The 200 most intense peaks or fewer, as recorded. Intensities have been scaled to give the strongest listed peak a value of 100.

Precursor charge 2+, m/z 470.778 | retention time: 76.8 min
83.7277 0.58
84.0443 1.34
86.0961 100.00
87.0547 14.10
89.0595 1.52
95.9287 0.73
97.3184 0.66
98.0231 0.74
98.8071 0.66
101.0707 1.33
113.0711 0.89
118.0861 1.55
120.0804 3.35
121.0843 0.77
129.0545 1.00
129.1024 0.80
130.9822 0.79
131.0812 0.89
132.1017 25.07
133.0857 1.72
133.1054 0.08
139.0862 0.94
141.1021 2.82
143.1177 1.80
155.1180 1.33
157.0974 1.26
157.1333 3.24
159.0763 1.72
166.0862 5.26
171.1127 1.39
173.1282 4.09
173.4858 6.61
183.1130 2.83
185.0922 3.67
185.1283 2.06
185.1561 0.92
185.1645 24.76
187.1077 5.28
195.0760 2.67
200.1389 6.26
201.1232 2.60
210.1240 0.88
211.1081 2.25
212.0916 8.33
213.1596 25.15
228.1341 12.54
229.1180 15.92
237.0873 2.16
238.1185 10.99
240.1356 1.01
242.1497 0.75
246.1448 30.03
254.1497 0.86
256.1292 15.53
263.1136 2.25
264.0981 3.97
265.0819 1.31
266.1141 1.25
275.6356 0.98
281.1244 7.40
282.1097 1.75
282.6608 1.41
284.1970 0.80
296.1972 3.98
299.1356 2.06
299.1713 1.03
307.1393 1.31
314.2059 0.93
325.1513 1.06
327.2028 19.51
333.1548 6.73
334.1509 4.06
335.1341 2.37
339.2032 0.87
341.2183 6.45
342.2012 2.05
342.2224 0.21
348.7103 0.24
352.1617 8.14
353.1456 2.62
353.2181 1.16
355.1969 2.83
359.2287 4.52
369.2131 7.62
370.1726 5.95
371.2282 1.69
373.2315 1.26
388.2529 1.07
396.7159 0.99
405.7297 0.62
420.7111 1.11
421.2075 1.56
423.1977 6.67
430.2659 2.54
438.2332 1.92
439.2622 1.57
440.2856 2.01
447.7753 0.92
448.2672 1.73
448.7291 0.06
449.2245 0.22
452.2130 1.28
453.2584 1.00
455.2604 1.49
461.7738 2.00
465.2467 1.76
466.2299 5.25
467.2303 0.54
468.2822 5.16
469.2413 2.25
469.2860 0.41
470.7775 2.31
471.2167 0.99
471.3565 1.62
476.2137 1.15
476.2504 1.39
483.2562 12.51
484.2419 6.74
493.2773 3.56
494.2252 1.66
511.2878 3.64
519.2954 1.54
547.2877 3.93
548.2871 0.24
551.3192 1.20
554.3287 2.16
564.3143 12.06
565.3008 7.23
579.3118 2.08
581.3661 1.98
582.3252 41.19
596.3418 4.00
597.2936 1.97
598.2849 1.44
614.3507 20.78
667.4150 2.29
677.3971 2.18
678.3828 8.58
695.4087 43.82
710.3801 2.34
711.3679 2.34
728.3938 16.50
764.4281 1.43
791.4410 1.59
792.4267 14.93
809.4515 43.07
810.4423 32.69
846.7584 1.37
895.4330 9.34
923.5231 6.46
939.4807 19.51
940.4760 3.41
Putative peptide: VLNPSAINI - almost certain, 99%
Molecular formula: C42H73N11O13 | Intensity explained: 68% | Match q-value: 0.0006 | Organism: Homo sapiens | Neutral mass: 939.541 Da | Order taken from the database: V1-L2, P4-S5
Fragment annotation: 132.1017 [y1]; 246.1448 [y2]; 359.2287 [y3]; 430.2659 [y4]; 614.3507 [y6]; 728.3938 [y7]; 213.1596 [b2]; 327.2028 [b3]; 511.2878 [b5]; 582.3252 [b6]; 695.4087 [b7]; 809.4515 [b8]; 228.1341 [y2-H2O]; 229.1180 [y2-NH3]; 341.2183 [y3-H2O]; 342.2012 [y3-NH3]; 596.3418 [y6-H2O]; 710.3801 [y7-H2O]; 711.3679 [y7-NH3]; 493.2773 [b5-H2O]; 564.3143 [b6-H2O]; 565.3008 [b6-NH3]; 677.3971 [b7-H2O]; 678.3828 [b7-NH3]; 791.4410 [b8-H2O]; 792.4267 [b8-NH3]; 185.1645 [a2]; 554.3287 [a6]; 667.4150 [a7]; 461.7738 [prec-H2O++]; 470.7775 [prec++]; 131.0812 [internal-SA-CO]; 157.0974 [internal-PS-CO]; 157.1333 [internal-AI-CO]; 159.0763 [internal-SA]; 185.0922 [internal-PS]; 185.1283 [internal-AI]; 238.1185 [internal-PSA-H2O]; 256.1292 [internal-PSA]; 281.1244 [internal-NPS-H2O]; 299.1356 [internal-NPS]; 299.1713 [internal-AIN]; 369.2131 [internal-PSAI]; 370.1726 [internal-NPSA]; 483.2562 [internal-PSAIN]; 86.0961 [imm. L/I]; 87.0547 [imm. N]; 133.1054 [y1 iso1]; 342.2224 [y3-H2O iso1]

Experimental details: The sample under study is from Homo sapiens. No protease step here; the peptides were measured undigested. Mass spectrometer: Orbitrap Fusion.